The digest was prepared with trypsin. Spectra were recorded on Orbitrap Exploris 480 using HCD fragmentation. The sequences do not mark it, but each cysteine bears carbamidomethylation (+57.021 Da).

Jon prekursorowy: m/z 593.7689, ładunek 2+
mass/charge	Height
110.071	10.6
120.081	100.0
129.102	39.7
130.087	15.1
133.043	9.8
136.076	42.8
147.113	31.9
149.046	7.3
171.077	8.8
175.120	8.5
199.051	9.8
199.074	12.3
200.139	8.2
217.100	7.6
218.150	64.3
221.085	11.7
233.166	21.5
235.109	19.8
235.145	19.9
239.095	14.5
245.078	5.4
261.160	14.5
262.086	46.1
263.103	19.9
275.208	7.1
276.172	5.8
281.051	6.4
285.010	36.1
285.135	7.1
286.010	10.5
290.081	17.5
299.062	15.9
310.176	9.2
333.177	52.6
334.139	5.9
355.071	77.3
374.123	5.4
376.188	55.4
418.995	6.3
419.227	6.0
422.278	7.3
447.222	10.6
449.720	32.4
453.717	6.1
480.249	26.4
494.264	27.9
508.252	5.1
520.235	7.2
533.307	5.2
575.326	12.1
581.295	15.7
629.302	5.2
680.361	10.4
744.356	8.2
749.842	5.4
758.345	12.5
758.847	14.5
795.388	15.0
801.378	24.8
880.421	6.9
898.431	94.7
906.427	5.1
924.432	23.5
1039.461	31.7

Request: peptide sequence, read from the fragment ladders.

The precursor ion (m/z 593.7689, charge 2+) has a neutral mass of 1185.523 Da.

y ions in order from the C-terminus, measured from water plus a proton (19.018):
y1 147.113: +128.095 = K
y2 275.208: +128.095 = K
y3 422.278: +147.070 = F
y5 680.361: +258.083 = possibly E + E
y6 795.388: +115.027 = D
y7 924.432: +129.044 = E
y8 1039.461: +115.029 = D
Gap from the last y ion to MH+: 147.07 = F

Result: FDED[gap 258.083]FKK, incomplete where a mass is shown.

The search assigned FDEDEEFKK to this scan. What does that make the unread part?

EE accounts for the 258.083 gap (calc. 258.085).
Total: 1185.519 Da calculated, 1185.523 Da from the precursor.

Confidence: secure, 99%
Peak labels: y1 = 147.113, y2 = 275.208, y3 = 422.278, y5 = 680.361, y6 = 795.388, y7 = 924.432, y8 = 1039.461, y8²⁺ = 520.235, b2 = 263.103, y1-H2O = 129.102, y1-NH3 = 130.087, y4-H2O = 533.307, y7-H2O = 906.427, y7-H2O²⁺ = 453.717, a2 = 235.109, EDE internal = 374.123, imm. F = 120.081